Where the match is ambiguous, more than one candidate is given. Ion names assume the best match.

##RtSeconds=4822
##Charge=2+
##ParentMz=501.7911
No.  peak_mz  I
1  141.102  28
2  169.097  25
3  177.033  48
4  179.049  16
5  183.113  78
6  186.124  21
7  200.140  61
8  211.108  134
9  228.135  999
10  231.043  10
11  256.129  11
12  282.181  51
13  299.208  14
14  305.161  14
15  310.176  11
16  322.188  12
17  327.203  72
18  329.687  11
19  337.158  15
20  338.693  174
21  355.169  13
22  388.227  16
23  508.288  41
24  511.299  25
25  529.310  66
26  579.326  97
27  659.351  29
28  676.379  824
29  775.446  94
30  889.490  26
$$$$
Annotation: {"y2 +RF": 322.188, "y4 +SV": 508.288, "y5 +A": 579.326, "y6 +P": 676.379, "y6^2+": 338.693, "y7 +V": 775.446, "y7^2+": 388.227, "y8 +N": 889.490, "b2 +LN": 228.135, "b3 +V": 327.203, "y2-17": 305.161, "y6-17": 659.351, "y6-18^2+": 329.687, "b2-17": 211.108, "b3-17": 310.176, "a2": 200.140, "a3": 299.208, "int. PA-28": 141.102, "int. PA": 169.097, "int. PAS": 256.129, "int. PASVR": 511.299}
Leading candidate: LNVPASVRF, probability 0.99
Mods: none; Molecular formula: C46H75N13O12; Theoretical neutral mass: 1001.5658 Da; Error: +1.8 ppm; Intensity explained: 89%; Bond coverage: 6 of 8; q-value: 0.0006; Protein: Cytochrome b-c1 complex subunit Rieske, mitochondrial (Uqcrfs1, Q9CR68); Residues: 70-78; Measured neutral mass: 1001.568 Da

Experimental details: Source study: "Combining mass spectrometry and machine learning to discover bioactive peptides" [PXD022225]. Organism: Mus musculus. There was no protease digestion in this experiment. Fragmentation used: HCD.